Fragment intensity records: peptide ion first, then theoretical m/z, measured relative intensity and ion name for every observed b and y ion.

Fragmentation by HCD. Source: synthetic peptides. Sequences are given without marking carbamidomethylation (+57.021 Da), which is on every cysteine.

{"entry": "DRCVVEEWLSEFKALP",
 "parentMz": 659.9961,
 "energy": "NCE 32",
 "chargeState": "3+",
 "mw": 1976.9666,
 "mz": [116.071,229.155,272.135,315.655,380.176,428.287,444.698,531.234,537.737,575.355,594.279,630.303,637.795,702.317,704.398,759.345,791.430,839.898,875.417,888.388,904.514,931.959,1074.467,1187.551,1274.583,1403.626,1550.694],
 "intensity": [1.00,0.04,0.01,0.02,0.02,0.02,0.02,0.07,0.07,0.03,0.04,0.12,0.02,0.02,0.03,0.13,0.08,0.02,0.36,0.41,0.02,0.06,0.18,0.06,0.02,0.04,0.02],
 "assignment": ["y1","y2","b2","b5²⁺","b6²⁺","y4","b7²⁺","b4","b8²⁺","y5","b9²⁺","b5","b10²⁺","b11²⁺","y6","b6","y7","b13²⁺","b14²⁺","b7","y8","b15²⁺","b8","b9","b10","b11","b12"]}

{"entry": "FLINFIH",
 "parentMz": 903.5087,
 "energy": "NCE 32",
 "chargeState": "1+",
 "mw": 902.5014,
 "mz": [156.077,261.160,269.161,374.244,416.229,488.287,530.272,635.355,643.356,748.439,756.440],
 "intensity": [1.00,0.68,0.47,0.22,0.23,0.46,0.25,0.65,0.12,0.07,0.04],
 "assignment": ["y1","b2","y2","b3","y3","b4","y4","b5","y5","b6","y6"]}

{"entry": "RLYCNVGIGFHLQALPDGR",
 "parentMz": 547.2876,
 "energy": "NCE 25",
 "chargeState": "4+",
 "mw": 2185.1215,
 "mz": [175.119,222.614,232.140,270.192,297.147,354.168,403.703,432.213,433.256,444.220,503.775,557.304,577.309,593.286,605.820,628.341,659.330,662.362,677.347,690.873,707.329,740.407,756.400,797.428,806.398,815.420,863.419,869.484,1006.543],
 "intensity": [0.02,0.02,0.11,0.02,0.05,0.05,0.07,0.03,0.08,0.16,0.04,0.02,0.02,0.09,0.27,0.04,0.03,0.14,0.01,1.00,0.42,0.04,0.04,0.02,0.03,0.05,0.06,0.03,0.01],
 "assignment": ["y1","y4²⁺","y2","b2","b4²⁺","b5²⁺","b6²⁺","b7²⁺","b3","y4","y9²⁺","y5","y10²⁺","b4","y11²⁺","y6","b11²⁺","y12²⁺","y18³⁺","y13²⁺","b5","y14²⁺","y7","y15²⁺","b6","b14²⁺","b7","y8","y9"]}

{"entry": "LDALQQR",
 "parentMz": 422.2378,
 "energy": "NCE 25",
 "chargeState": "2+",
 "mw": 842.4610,
 "mz": [175.119,229.118,272.664,300.155,303.178,308.182,413.239,431.236,544.320,615.357,730.384],
 "intensity": [0.05,0.55,0.03,0.27,0.12,0.05,0.05,0.51,0.31,1.00,0.69],
 "assignment": ["y1","b2","y4²⁺","b3","y2","y5²⁺","b4","y3","y4","y5","y6"]}

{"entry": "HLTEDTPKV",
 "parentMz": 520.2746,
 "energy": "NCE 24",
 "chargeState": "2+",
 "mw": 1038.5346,
 "mz": [118.086,246.181,251.150,343.234,349.161,352.198,397.688,444.282,451.745,461.735,481.241,559.309,596.267,688.351,697.315,789.399,794.368,902.483,922.463],
 "intensity": [0.02,0.11,0.91,0.37,0.03,0.06,0.04,0.39,0.01,0.18,0.07,0.08,0.47,0.06,0.85,1.00,0.05,0.38,0.04],
 "assignment": ["y1","y2","b2","y3","b6²⁺","b3","b7²⁺","y4","y8²⁺","b8²⁺","b4","y5","b5","y6","b6","y7","b7","y8","b8"]}

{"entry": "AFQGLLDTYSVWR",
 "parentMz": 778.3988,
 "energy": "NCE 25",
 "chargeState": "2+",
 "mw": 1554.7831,
 "mz": [175.119,219.113,347.171,361.198,404.193,460.267,517.277,547.299,630.361,669.346,710.362,742.880,745.388,811.410,846.436,926.437,1009.499,1039.521,1096.531,1152.605,1209.626,1337.685],
 "intensity": [0.08,0.20,0.19,0.20,0.25,0.08,0.27,0.22,0.11,0.35,0.19,0.05,0.05,0.30,0.04,0.87,0.02,1.00,0.01,0.19,0.76,0.10],
 "assignment": ["y1","b2","b3","y2","b4","y3","b5","y4","b6","y11²⁺","y5","y12²⁺","b7","y6","b8","y7","b9","y8","b10","y9","y10","y11"]}

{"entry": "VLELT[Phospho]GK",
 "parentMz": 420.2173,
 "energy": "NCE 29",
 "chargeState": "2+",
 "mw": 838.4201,
 "mz": [147.113,204.134,213.160,498.232,627.275,740.359],
 "intensity": [1.00,0.25,0.50,0.16,0.26,0.58],
 "assignment": ["y1","y2","b2","y4","y5","y6"]}

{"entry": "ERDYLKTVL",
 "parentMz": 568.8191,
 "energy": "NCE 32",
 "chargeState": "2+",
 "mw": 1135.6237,
 "mz": [132.102,231.170,286.151,332.218,401.178,403.214,453.738,460.313,503.272,504.298,564.241,677.325,805.420,906.468,1005.536],
 "intensity": [0.03,0.19,0.03,0.03,0.08,0.03,0.60,0.04,0.27,0.04,0.12,0.57,1.00,0.14,0.02],
 "assignment": ["y1","y2","b2","y3","b3","b6²⁺","b7²⁺","y4","b8²⁺","y8²⁺","b4","b5","b6","b7","b8"]}

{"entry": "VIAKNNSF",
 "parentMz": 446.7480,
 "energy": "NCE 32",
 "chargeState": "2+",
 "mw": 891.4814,
 "mz": [166.086,213.160,253.118,481.204,609.299,680.336,793.420],
 "intensity": [0.39,0.30,0.12,0.16,0.18,1.00,0.20],
 "assignment": ["y1","b2","y2","y4","y5","y6","y7"]}